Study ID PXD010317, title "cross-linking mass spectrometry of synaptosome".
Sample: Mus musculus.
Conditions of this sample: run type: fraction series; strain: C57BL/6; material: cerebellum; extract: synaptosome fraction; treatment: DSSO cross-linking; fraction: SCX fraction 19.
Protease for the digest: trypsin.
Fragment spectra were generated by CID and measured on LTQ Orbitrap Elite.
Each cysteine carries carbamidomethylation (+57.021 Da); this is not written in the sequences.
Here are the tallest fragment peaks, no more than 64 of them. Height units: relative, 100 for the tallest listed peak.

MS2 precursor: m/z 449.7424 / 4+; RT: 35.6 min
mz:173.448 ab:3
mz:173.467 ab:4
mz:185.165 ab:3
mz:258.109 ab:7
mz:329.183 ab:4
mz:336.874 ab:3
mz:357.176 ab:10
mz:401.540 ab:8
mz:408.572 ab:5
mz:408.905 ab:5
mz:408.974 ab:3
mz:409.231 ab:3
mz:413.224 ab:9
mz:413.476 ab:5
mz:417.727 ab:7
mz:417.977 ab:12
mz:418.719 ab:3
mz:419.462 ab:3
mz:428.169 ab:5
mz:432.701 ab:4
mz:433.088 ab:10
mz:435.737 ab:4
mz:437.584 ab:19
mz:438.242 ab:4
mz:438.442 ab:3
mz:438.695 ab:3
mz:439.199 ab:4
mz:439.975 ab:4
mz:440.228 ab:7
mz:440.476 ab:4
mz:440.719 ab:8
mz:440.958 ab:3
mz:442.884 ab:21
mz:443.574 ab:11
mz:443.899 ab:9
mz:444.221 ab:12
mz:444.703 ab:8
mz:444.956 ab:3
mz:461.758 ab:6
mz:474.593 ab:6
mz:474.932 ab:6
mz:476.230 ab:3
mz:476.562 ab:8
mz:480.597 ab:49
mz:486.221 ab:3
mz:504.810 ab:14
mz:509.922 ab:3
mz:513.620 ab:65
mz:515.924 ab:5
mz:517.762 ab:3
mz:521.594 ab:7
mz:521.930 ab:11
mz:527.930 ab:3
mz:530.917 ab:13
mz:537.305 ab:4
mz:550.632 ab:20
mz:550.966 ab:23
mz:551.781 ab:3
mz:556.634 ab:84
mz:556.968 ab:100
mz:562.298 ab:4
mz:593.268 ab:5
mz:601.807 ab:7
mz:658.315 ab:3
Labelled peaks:
- b3, 258.11
- a4, 329.18
- y8³⁺, 336.87
- b4, 357.18
- y10³⁺, 408.57
- y10³⁺ M+1, 408.91
- y14⁴⁺, 417.73
- y14⁴⁺ M+1, 417.98
- y11³⁺, 437.58
- y12³⁺, 480.60
- b5, 486.22
- y8²⁺, 504.81
- y13³⁺, 513.62
- y14³⁺, 556.63
- y14³⁺ M+1, 556.97
Candidate: GAEVESSQPLRNPQRK - 0.85
Molecular formula: C74H126N26O26 | Mass error: +3.8 ppm | Cleavages seen: 6 of 15 | Protein's organism: Mus musculus | Neutral mass: 1794.940 Da | Order not fixed by the main ion series: G1-A2, S7-Q8, P9-K16